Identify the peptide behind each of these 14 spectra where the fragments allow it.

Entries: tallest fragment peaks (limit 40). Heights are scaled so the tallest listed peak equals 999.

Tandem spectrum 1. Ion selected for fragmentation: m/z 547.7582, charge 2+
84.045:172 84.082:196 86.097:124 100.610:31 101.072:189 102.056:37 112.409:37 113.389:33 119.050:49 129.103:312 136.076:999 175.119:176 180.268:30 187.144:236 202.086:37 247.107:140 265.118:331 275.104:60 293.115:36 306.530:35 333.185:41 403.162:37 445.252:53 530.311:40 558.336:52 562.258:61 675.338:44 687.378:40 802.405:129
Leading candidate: YEDEINK(fo)R (90%)
What each peak is: 84.045 -> immonium E-H2O; 86.097 -> immonium L/I; 102.056 -> immonium E; 136.076 -> immonium Y; 175.119 -> y1; 265.118 -> a2; 275.104 -> b2-H2O; 293.115 -> b2; 445.252 -> y3; 558.336 -> y4; 687.378 -> y5; 802.405 -> y6

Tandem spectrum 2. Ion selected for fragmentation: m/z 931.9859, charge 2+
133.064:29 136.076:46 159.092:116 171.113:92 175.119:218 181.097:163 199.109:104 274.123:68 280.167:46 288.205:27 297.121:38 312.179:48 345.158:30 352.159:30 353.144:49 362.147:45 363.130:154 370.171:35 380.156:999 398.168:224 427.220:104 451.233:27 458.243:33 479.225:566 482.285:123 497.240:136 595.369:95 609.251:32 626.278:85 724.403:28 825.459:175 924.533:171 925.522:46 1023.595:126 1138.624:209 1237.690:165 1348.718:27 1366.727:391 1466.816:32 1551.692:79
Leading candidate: (fo)-GNPTVEVDVVTELGLHR (90%)
What each peak is: 171.113 -> LG internal; 175.119 -> y1; 181.097 -> PT-H2O internal; 199.109 -> PT internal; 297.121 -> b3; 312.179 -> y2; 370.171 -> a4; 380.156 -> b4-H2O; 398.168 -> b4; 427.220 -> PTVE internal; 479.225 -> b5-H2O; 482.285 -> y4; 497.240 -> b5; 595.369 -> y5; 609.251 -> b6-NH3; 626.278 -> b6; 825.459 -> y7; 924.533 -> y8; 1023.595 -> y9; 1138.624 -> y10; 1237.690 -> y11; 1348.718 -> y12-H2O; 1366.727 -> y12

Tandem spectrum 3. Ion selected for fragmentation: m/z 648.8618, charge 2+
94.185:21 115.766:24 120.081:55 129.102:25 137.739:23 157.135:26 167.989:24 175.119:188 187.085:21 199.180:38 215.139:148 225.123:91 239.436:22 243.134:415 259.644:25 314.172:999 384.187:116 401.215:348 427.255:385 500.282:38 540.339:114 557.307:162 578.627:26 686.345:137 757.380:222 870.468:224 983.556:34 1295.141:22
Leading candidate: (fo)-TIAIIAEGVPER (90%)
What each peak is: 175.119 -> y1; 215.139 -> a2; 225.123 -> b2-H2O; 243.134 -> b2; 314.172 -> b3; 384.187 -> y3-NH3; 401.215 -> y3; 427.255 -> b4; 500.282 -> y4; 540.339 -> b5; 557.307 -> y5; 686.345 -> y6; 757.380 -> y7; 870.468 -> y8; 983.556 -> y9

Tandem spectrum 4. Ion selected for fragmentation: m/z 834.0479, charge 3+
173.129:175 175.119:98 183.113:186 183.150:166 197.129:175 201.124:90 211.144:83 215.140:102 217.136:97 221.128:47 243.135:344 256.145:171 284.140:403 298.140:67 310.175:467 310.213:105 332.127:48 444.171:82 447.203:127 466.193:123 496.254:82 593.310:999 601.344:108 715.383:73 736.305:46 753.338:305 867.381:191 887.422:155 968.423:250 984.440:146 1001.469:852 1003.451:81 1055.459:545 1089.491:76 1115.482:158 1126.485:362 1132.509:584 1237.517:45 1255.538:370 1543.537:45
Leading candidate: VPISGFNGDNMLEASTNC(cam)PWYK (99%)
What each peak is: 173.129 -> IS-CO internal; 183.113 -> IS-H2O internal; 183.150 -> PI-CO internal; 197.129 -> b2; 201.124 -> IS internal; 211.144 -> PI internal; 215.140 -> LE-CO internal; 243.135 -> LE internal; 256.145 -> PW-CO internal; 284.140 -> PW internal; 310.175 -> y2; 310.213 -> b3; 444.171 -> C(cam)PW internal; 447.203 -> PWY internal; 496.254 -> y3; 593.310 -> y4; 715.383 -> b7; 736.305 -> y5-NH3; 753.338 -> y5; 867.381 -> y6; 887.422 -> b9; 968.423 -> y7; 984.440 -> b10-NH3; 1001.469 -> b10; 1055.459 -> y8; 1115.482 -> b11-NH3; 1126.485 -> y9; 1132.509 -> b11; 1237.517 -> y10-H2O; 1255.538 -> y10

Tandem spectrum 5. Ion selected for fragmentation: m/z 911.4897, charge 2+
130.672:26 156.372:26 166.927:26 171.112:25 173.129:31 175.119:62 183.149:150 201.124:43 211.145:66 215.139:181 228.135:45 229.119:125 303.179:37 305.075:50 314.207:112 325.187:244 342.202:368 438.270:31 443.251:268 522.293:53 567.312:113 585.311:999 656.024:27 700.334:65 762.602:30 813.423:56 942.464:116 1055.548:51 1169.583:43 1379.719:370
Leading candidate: (fo)-SLLTPLNLEIDPNAQR (85%); another sequence or form (15%)
What each peak is: 175.119 -> y1; 183.149 -> PL-CO internal; 201.124 -> a2; 211.145 -> PL internal; 215.139 -> LT internal; 228.135 -> LN internal; 229.119 -> b2; 303.179 -> y2; 314.207 -> a3; 325.187 -> PLN internal; 342.202 -> b3; 438.270 -> PLNL internal; 443.251 -> b4; 522.293 -> b5-H2O; 567.312 -> PLNLE internal; 585.311 -> y5; 700.334 -> y6; 813.423 -> y7; 942.464 -> y8; 1055.548 -> y9; 1169.583 -> y10; 1379.719 -> y12

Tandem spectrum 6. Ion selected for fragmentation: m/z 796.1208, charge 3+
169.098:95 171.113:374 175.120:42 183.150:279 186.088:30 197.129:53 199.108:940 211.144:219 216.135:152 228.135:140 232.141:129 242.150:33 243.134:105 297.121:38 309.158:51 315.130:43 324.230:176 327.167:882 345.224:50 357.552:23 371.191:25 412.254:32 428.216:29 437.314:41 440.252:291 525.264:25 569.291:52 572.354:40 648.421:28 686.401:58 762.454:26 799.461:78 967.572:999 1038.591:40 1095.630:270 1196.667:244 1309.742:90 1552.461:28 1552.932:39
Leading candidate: (fo)-AVQIEGQPIILTGAPALNNLLGR (85%); another sequence or form (15%)
What each peak is: 169.098 -> AP internal; 171.113 -> a2; 175.120 -> y1; 183.150 -> PI-CO internal; 186.088 -> GQ internal; 199.108 -> b2; 211.144 -> PI internal; 228.135 -> VQ internal; 232.141 -> y2; 242.150 -> QI internal; 243.134 -> IE internal; 297.121 -> EGQ-H2O internal; 309.158 -> b3-H2O; 315.130 -> EGQ internal; 324.230 -> PII internal; 327.167 -> b3; 345.224 -> y3; 371.191 -> QIE internal; 412.254 -> a4; 428.216 -> QIEG internal; 437.314 -> PIIL internal; 440.252 -> b4; 569.291 -> b5; 572.354 -> y5; 686.401 -> y6; 967.572 -> y9; 1038.591 -> y10; 1095.630 -> y11; 1196.667 -> y12; 1309.742 -> y13

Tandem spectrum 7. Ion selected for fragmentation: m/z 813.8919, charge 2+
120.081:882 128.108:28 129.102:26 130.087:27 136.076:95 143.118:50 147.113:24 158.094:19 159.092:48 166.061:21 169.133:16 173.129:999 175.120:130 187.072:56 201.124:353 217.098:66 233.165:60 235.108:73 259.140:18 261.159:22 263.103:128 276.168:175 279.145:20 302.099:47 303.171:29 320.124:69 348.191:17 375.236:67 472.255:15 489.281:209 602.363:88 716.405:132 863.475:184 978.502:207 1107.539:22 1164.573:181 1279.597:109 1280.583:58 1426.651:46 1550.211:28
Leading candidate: SLFDGEDFNINVTR (99%)
What each peak is: 120.081 -> immonium F; 158.094 -> y1-NH3; 173.129 -> a2; 175.120 -> y1; 187.072 -> GE internal; 201.124 -> b2; 233.165 -> LF-CO internal; 235.108 -> FD-CO internal; 259.140 -> y2-NH3; 261.159 -> LF internal; 263.103 -> FD internal; 276.168 -> y2; 302.099 -> DGE internal; 320.124 -> FDG internal; 348.191 -> b3; 375.236 -> y3; 472.255 -> y4-NH3; 489.281 -> y4; 602.363 -> y5; 716.405 -> y6; 863.475 -> y7; 978.502 -> y8; 1107.539 -> y9; 1164.573 -> y10; 1279.597 -> y11; 1426.651 -> y12

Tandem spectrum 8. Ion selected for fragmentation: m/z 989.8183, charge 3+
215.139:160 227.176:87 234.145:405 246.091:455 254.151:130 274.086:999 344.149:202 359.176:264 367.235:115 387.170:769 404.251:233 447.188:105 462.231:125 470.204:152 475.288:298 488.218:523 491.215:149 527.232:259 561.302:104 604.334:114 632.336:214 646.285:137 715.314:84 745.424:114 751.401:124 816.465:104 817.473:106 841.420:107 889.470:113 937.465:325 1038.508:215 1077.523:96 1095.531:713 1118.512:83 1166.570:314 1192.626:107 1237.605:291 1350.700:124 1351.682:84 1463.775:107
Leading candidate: (fo)-NMITGTSQADC(cam)AILIIAAGTGEFEAGISK (90%)
What each peak is: 215.139 -> IT internal; 227.176 -> IL internal; 234.145 -> y2; 246.091 -> a2; 274.086 -> b2; 359.176 -> a3; 387.170 -> b3; 404.251 -> y4; 470.204 -> b4-H2O; 475.288 -> y5; 488.218 -> b4; 527.232 -> b5-H2O; 604.334 -> y6; 646.285 -> b6; 715.314 -> b7-H2O; 751.401 -> y7; 937.465 -> y9; 1038.508 -> y10; 1077.523 -> y11-H2O; 1095.531 -> y11; 1166.570 -> y12; 1237.605 -> y13; 1350.700 -> y14; 1463.775 -> y15

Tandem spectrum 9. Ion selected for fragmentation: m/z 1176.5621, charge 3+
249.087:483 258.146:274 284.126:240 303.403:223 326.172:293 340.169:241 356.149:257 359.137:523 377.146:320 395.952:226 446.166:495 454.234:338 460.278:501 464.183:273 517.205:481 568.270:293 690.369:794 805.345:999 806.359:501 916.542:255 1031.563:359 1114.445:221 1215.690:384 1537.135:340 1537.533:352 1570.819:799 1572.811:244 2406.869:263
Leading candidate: (fo)-YGQSAGNVGDEGGVAPDIQNPEEALDLITEAIEK (40%); another sequence or form (60%)
What each peak is: 249.087 -> b2; 258.146 -> y2-H2O; 284.126 -> APD internal; 326.172 -> PDI internal; 359.137 -> b3-H2O; 377.146 -> b3; 446.166 -> b4-H2O; 454.234 -> PDIQ internal; 460.278 -> y4; 464.183 -> b4; 517.205 -> b5-H2O; 568.270 -> PDIQN internal; 690.369 -> y6; 805.345 -> b8; 916.542 -> y8; 1031.563 -> y9; 1215.690 -> y11; 1570.819 -> y14

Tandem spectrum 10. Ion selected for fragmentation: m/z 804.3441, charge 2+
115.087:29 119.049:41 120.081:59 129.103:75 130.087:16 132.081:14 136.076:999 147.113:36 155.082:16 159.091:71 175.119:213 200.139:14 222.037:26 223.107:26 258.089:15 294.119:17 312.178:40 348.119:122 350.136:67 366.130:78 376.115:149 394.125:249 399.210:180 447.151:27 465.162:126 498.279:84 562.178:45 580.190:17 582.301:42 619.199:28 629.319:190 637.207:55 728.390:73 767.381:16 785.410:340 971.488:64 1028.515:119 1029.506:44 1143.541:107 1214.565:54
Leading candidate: (fo)-DSYADGWGVMVSHR (75%); DS(fo)YADGWGVMVSHR (10%); another sequence or form (15%)
These differ only in where the modification sits.
What each peak is (first sequence): 136.076 -> immonium Y; 159.091 -> immonium W; 175.119 -> y1; 312.178 -> y2; 350.136 -> YAD internal; 366.130 -> a3; 376.115 -> b3-H2O; 394.125 -> b3; 399.210 -> y3; 447.151 -> b4-H2O; 465.162 -> b4; 498.279 -> y4; 562.178 -> b5-H2O; 580.190 -> b5; 619.199 -> b6-H2O; 629.319 -> y5; 637.207 -> b6; 728.390 -> y6; 785.410 -> y7; 971.488 -> y8; 1028.515 -> y9; 1143.541 -> y10; 1214.565 -> y11

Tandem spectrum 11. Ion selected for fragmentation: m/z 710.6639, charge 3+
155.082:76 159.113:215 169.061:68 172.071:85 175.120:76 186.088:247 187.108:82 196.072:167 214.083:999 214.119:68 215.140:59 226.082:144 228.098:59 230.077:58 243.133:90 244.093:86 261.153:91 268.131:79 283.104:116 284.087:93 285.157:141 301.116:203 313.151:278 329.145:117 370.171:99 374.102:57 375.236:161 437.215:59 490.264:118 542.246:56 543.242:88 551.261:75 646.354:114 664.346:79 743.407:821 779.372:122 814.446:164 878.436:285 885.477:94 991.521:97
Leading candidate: (fo)-GQVGGDVNVEM(ox)DAAPGVDLSR (80%); another sequence or form (20%)
What each peak is: 155.082 -> PG internal; 175.120 -> y1; 186.088 -> a2; 196.072 -> b2-H2O; 214.083 -> b2; 214.119 -> VN internal; 230.077 -> GGD internal; 285.157 -> a3; 313.151 -> b3; 329.145 -> DVN internal; 370.171 -> b4; 375.236 -> y3; 490.264 -> y4; 646.354 -> y6; 743.407 -> y7; 814.446 -> y8; 885.477 -> y9

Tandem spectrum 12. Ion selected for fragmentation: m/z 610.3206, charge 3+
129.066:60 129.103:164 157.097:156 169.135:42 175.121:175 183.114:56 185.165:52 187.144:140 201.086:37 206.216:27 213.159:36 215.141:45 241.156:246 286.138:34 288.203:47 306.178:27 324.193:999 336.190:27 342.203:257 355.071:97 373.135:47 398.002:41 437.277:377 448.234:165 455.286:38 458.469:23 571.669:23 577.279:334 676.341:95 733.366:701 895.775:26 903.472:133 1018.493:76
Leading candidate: (fo)-IVTIVGAEDGLGVEC(cam)LR (85%); another sequence or form (15%)
What each peak is: 129.066 -> GA internal; 129.103 -> VG-CO internal; 157.097 -> VG internal; 175.121 -> y1; 187.144 -> TI-CO internal; 201.086 -> AE internal; 213.159 -> a2; 215.141 -> TI internal; 241.156 -> b2; 286.138 -> DGL internal; 288.203 -> y2; 324.193 -> b3-H2O; 342.203 -> b3; 373.135 -> GAED internal; 437.277 -> b4-H2O; 448.234 -> y3; 455.286 -> b4; 577.279 -> y4; 676.341 -> y5; 733.366 -> y6; 903.472 -> y8; 1018.493 -> y9

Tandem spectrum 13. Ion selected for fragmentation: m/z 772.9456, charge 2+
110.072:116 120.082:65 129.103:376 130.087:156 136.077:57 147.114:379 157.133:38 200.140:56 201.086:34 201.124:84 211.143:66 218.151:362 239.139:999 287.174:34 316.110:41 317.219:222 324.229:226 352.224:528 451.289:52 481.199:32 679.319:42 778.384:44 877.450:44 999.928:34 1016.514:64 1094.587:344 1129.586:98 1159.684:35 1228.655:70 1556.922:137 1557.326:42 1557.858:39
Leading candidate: (fo)-LPLVGGHEGAGIVVAK (90%)
What each peak is: 110.072 -> immonium H; 129.103 -> y1-H2O; 130.087 -> y1-NH3; 147.114 -> y1; 200.140 -> y2-H2O; 201.124 -> y2-NH3; 211.143 -> a2; 218.151 -> y2; 239.139 -> b2; 317.219 -> y3; 324.229 -> a3; 352.224 -> b3; 451.289 -> b4; 1016.514 -> b11; 1094.587 -> y12; 1129.586 -> b12; 1228.655 -> b13

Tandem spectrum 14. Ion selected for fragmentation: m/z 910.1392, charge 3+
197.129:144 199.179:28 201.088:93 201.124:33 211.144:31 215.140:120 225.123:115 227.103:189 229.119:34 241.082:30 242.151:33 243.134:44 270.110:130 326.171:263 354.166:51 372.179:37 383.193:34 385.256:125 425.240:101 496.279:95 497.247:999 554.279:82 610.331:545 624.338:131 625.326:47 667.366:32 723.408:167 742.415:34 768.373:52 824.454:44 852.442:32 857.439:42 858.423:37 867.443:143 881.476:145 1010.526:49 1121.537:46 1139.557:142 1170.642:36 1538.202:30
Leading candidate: EIEAPEVVPGDILQVEEGTIIPAD(-h2o)GR (35%); another sequence or form (65%)
What each peak is: 197.129 -> VP internal; 201.088 -> EA internal; 201.124 -> EV-CO internal; 211.144 -> IP internal; 215.140 -> a2; 225.123 -> b2-H2O; 227.103 -> PE internal; 229.119 -> EV internal; 242.151 -> LQ internal; 243.134 -> b2; 270.110 -> PGD internal; 326.171 -> PEV internal; 354.166 -> b3-H2O; 372.179 -> b3; 383.193 -> PGDI internal; 425.240 -> PEVV internal; 496.279 -> PGDIL internal; 497.247 -> y5; 610.331 -> y6; 723.408 -> y7; 768.373 -> b7; 824.454 -> y8; 867.443 -> b8; 881.476 -> y9; 1010.526 -> y10; 1121.537 -> y11-H2O; 1139.557 -> y11

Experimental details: The sample is from Sordaria macrospora. Mycelium grown 3 days in BMM, biotin pulse; lysis, Strep-Tactin affinity capture of biotinylated proteins, SDS-PAGE, in-gel trypsin digestion, C18 StageTips; nanoLC C18 on Q Exactive HF, data-dependent top10 HCD; MaxQuant LFQ. Protein digestion was performed with trypsin. What were the spectra measured on? Q Exactive HF. Multiply charged fragments may be listed at their singly charged m/z, since the data were charge-deconvoluted.